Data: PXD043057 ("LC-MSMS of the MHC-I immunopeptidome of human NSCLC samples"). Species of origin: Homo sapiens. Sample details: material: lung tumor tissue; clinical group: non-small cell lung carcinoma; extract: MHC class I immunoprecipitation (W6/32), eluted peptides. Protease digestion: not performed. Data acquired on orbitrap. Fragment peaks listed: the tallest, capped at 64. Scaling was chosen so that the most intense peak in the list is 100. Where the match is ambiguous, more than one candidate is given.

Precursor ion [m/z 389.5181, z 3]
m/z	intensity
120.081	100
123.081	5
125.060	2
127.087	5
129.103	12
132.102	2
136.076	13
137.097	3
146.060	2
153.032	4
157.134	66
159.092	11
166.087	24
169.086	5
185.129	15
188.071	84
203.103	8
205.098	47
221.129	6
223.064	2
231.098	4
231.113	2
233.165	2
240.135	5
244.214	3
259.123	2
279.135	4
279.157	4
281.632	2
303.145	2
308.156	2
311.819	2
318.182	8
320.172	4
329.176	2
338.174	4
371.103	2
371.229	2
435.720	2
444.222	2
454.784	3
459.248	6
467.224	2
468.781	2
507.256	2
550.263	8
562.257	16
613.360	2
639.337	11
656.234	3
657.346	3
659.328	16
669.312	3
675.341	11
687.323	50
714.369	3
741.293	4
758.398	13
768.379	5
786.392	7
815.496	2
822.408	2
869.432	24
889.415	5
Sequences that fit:
1) NETFLCHRF (prob. 95%)
PTMs: none; Molecular formula: C52H75N15O14S; Precursor mass error: -1.2 ppm; Explained intensity: 24%; Bonds covered: 5 of 8; From protein: MOB-like protein phocein (MOB4, Q9Y3A3); Position in protein: 183-191; Taxon: Homo sapiens; Precursor neutral mass: 1165.532 Da; Stretches of unproven order: N1-T3, H7-R8
Assignments: 166.09 = y1+ | 459.25 = y3+ | 562.26 = y4+ | 281.63 = y4++ | 675.34 = y5+ | 338.17 = y5++ | 822.41 = y6+ | 120.08 = imm. F